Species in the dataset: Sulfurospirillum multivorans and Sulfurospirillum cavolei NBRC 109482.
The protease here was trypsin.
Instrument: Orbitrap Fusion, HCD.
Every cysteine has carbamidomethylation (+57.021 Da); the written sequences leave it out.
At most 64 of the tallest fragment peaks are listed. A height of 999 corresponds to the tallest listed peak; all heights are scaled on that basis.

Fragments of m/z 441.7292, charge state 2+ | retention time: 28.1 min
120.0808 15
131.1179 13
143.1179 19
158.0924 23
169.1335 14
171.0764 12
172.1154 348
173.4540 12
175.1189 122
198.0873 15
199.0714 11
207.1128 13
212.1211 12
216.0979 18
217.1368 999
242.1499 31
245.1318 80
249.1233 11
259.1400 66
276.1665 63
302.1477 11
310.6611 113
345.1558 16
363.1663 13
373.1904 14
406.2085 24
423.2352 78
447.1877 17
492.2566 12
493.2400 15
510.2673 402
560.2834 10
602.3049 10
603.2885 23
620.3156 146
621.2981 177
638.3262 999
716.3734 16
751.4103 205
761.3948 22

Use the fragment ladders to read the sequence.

For the precursor at m/z 441.7292 in charge state 2+, the neutral mass is 881.444 Da.

Starting from water plus a proton (19.018), the y series reads from the C-terminus:
y1 175.1189: +156.1011 = R
y2 276.1665: +101.0476 = T
y3 423.2352: +147.0687 = F
y4 510.2673: +87.0321 = S
y5 638.3262: +128.0589 = Q
y6 751.4103: +113.0841 = L/I
From the last y ion to the whole peptide (MH+): 131.04 = M

Stepping through the b ions from the N-terminus, beginning from a proton (1.007):
b2 245.1318: +244.1245 = possibly F + P, or L/I + M
b3 373.1904: +128.0586 = Q

Match = MIQSFTR, mass (calc.) = 881.443 Da. The masses do not tell L from I, so that choice is not read from the ladders.

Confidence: secure
Fragment annotation: y5+ = 638.33; a2+ = 217.14; y4+ = 510.27; y6+ = 751.41; y5-NH3+ = 621.30; y5-H2O+ = 620.32; y1+ = 175.12; y5-H2O++ = 310.66; b2+ = 245.13; y3+ = 423.24; y2-NH3+ = 259.14; y2+ = 276.17; int. IQ = 242.15; y3-NH3+ = 406.21; y1-NH3+ = 158.09; int. QS = 216.10; int. QSF-H2O = 345.16; immonium F = 120.08; int. QS-H2O = 198.09; y4-NH3+ = 493.24; b3+ = 373.19; int. QSF = 363.17; y4-H2O+ = 492.26; int. FT = 249.12